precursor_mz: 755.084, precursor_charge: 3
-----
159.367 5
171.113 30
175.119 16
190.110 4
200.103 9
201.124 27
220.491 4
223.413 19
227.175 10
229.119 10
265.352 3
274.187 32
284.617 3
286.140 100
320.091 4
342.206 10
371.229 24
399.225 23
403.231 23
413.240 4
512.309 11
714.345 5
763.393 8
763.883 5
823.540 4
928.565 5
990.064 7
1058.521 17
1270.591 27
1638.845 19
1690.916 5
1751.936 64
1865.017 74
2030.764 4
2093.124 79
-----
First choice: AVDILLLVRPDYTIYDEVR
Certainty: 0.99
Modified residues: none; Formula: C104H167N25O31; Monoisotopic mass: 2262.2260 Da; Matched intensity: 86%; Protein: Putative PilT domain protein/Type II secretion system protein E (NVIE_007780, A0A060HP73); Residues the ladder does not order: A1-V2, V8-R9, P10-D11, Y12-D16
Labelled peaks:
171.113,b2
175.119,y1
201.124,internal-DI-CO
227.175,internal-IL
229.119,internal-DI
274.187,y2
286.140,b3
371.229,a4
399.225,b4
403.231,y3
512.309,b5
763.393,y12++
1058.521,y8
1270.591,y10
1638.845,y13
1751.936,y14
1865.017,y15
2093.124,y17

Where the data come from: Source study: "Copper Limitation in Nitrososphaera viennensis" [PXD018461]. The sample was prepared from Nitrososphaera viennensis EN76. Experimental condition: strain: EN76; material: cells; treatment: copper limitation (TETA chelator); time: 13 days; extract: TRIzol protein extract. Digestion protease: trypsin. Measured on Q Exactive Plus. Fragment m/z values are singly charged equivalents where a charge could be assigned, and as recorded otherwise.